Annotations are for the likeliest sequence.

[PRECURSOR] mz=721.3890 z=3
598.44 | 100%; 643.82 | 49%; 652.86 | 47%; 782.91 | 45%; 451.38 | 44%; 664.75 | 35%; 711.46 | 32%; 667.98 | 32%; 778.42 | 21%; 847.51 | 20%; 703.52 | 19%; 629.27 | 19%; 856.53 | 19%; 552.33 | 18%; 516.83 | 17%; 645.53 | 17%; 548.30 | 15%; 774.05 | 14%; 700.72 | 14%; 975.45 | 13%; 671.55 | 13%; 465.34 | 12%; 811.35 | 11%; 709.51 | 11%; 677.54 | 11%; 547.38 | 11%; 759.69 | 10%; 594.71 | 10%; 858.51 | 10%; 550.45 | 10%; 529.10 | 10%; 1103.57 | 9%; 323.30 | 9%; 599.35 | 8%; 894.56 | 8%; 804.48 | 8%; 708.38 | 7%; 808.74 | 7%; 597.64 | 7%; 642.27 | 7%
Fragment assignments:
451.38	y(1)
465.34	b(1)
516.83	b(7) 2+
552.33	b(8) 2+
594.71	y(8) 2+
598.44	y(2)
599.35	y(2) 13C
643.82	b(10)-H2O 2+
652.86	b(10) 2+
711.46	y(3)
774.05	b(12)-H2O 2+
782.91	b(12) 2+
847.51	b(5)
856.53	b(13) 2+
858.51	y(4)
975.45	b(6)
1103.57	b(8)
Peptide call: (tmtpro)-C(cam)PDGLQGANSFIFK(tmtpro)
How sure: 0.99
Modifications: a TMTpro tag on the N-terminus, carbamidomethylation on C1 and a TMTpro tag on K14 | Molecular formula: C85[13C]14H154N20[15N]4O27S | Calculated monoisotopic mass: 2161.1487 Da | Precursor mass error: -1.6 ppm | Intensity explained: 60% | Taxon: Homo sapiens | Observed mass: 2161.145 Da | Order not fixed by the main ion series: P2-L5, N9-S10

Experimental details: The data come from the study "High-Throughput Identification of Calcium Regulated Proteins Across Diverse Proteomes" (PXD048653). Sample source (organism): Homo sapiens. The sample: strain: HEK293T; material: cell lysate, soluble fraction after heating; treatment: thermal gradient 42-62 °C (PISA); fraction: 2. enzyme=trypsin. For these measurements the instrument was Orbitrap Eclipse and fragmentation was done by CID. Fragments were measured at unit resolution, so match them within 0.5 m/z.